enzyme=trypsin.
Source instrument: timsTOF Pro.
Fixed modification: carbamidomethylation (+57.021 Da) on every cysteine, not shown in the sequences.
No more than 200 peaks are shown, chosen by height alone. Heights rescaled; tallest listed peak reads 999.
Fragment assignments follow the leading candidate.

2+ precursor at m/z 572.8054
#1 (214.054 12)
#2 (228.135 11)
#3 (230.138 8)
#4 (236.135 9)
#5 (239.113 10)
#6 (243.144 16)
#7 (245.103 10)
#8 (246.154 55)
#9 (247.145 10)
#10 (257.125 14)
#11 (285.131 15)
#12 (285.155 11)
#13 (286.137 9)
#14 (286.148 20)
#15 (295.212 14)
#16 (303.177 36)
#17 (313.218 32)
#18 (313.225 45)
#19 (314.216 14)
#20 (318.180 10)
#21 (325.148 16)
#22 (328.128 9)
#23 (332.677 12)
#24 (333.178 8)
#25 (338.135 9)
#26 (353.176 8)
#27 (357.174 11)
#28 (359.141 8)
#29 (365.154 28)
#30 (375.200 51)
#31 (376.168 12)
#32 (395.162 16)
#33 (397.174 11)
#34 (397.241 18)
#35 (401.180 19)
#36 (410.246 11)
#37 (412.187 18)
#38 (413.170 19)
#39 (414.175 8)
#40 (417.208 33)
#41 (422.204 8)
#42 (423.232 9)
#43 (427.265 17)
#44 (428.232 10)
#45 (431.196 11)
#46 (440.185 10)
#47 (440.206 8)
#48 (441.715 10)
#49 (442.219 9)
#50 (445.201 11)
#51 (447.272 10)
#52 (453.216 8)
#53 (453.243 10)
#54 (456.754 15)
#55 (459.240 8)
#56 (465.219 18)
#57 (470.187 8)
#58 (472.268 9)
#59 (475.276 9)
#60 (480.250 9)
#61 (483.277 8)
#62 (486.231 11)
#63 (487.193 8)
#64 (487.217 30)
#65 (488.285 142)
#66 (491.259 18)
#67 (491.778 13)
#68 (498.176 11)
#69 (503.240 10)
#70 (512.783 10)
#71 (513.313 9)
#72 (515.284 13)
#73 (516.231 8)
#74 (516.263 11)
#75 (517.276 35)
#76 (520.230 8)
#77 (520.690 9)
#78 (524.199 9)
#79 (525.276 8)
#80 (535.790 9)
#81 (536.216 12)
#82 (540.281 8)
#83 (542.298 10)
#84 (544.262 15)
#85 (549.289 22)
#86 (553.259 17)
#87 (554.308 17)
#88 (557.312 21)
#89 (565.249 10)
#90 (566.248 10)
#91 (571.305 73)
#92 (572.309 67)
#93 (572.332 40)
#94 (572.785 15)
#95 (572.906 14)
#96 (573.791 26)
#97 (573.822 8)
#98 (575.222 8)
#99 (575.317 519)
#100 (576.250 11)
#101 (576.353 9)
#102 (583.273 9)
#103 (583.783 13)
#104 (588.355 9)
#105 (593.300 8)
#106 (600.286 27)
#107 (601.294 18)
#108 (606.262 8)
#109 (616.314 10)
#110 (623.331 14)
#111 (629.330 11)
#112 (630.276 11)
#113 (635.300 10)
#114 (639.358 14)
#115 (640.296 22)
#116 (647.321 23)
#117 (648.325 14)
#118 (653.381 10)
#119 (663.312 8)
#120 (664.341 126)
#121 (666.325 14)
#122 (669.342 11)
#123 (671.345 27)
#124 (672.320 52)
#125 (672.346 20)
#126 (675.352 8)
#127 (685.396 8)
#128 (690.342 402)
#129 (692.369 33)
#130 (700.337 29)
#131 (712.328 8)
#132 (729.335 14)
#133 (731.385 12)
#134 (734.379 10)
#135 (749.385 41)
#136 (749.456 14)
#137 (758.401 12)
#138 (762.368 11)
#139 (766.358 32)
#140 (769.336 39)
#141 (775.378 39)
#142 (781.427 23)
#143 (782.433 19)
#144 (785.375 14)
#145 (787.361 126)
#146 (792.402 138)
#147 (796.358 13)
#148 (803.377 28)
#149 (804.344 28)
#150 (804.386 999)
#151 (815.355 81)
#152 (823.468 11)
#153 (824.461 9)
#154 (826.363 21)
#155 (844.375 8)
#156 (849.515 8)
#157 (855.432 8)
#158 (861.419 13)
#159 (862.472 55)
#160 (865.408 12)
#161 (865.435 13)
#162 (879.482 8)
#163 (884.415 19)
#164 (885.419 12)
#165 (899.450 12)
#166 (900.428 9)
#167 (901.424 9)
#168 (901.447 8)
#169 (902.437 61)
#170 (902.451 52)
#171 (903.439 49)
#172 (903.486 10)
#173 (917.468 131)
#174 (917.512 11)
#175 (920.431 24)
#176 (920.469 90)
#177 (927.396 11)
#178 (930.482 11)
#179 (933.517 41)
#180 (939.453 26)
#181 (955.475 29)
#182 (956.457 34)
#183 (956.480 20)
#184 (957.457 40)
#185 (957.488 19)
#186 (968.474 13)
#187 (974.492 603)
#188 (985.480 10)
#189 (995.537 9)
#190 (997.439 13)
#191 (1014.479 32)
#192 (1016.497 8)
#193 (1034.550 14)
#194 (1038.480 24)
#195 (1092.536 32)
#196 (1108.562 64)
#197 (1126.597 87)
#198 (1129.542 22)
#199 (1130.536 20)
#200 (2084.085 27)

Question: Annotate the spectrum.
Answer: y2 246.154, y3 375.200, y4 488.285, y5 575.317, y6 690.342, y7 804.386, y8 917.468, y8++ 459.240, y9 974.492, b3 228.135, b9 899.450, y7-NH3 787.361, b6-NH3 553.259, b7-NH3 640.296, int(GLN) 285.155

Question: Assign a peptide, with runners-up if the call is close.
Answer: GLGLNDSLEAR - 99%

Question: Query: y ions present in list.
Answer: y2, y3, y4, y5, y6, y7, y8 and y9.

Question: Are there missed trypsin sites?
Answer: No, none.